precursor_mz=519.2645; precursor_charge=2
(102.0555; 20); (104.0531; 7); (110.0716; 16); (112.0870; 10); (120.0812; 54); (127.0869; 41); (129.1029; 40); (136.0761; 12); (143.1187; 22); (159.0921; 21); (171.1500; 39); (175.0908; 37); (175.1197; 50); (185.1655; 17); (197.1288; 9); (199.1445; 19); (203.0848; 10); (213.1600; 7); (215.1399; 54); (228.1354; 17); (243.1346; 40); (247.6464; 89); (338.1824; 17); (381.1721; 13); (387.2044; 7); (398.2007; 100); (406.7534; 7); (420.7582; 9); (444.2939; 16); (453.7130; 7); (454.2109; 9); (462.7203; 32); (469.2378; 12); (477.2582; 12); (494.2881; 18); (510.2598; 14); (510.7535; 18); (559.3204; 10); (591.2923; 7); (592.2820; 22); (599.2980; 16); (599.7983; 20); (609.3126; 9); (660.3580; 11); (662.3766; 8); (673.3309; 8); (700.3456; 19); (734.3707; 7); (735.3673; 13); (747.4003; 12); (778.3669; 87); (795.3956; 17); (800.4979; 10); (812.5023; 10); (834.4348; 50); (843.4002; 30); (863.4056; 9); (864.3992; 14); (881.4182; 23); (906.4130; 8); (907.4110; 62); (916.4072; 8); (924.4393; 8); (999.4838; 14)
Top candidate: IEWDRYR
Match probability: 99%
Other candidates: none
PTMs: none | Chemical formula: C47H68N14O13 | Theoretical neutral mass: 1036.5090 Da | Mass error: +5.2 ppm | Explained intensity: 47% | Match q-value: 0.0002 | Precursor neutral mass: 1036.514 Da | Residues whose order the peaks leave open: none
Marked peaks: 398.20 y5++; 778.37 y5-NH3; 907.41 y6-NH3; 215.14 a2; 175.12 y1; 243.13 b2; 462.72 y6++; 592.28 y4-NH3; 159.09 immonium W; 102.06 immonium E; 700.35 b5; 510.75 prec-NH3++; 494.29 y3; 795.40 y5; 338.18 y2; 510.26 prec-H2O++; 477.26 y3-NH3; 136.08 immonium Y; 112.09 immonium R-NH3; 454.21 y6-NH3++; 863.41 b6; 609.31 y4; 924.44 y6; 906.41 y6-H2O; 453.71 y6-H2O++; 591.29 y4-H2O

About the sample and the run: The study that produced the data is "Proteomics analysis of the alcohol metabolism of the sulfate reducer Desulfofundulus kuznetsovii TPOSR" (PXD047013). Source species: Desulfofundulus sp. TPOSR. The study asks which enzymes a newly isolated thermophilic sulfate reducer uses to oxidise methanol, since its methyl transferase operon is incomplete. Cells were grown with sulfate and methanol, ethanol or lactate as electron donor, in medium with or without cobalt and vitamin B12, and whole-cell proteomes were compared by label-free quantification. Sample details: strain: TPOSR (DSM 110707); genome: GCF_011393055.1; material: cells; treatment: lactate (20 mM) as electron donor; time: mid-exponential phase. Proteins were cut into peptides with trypsin. Data were collected with HCD fragmentation on Orbitrap Exploris 480.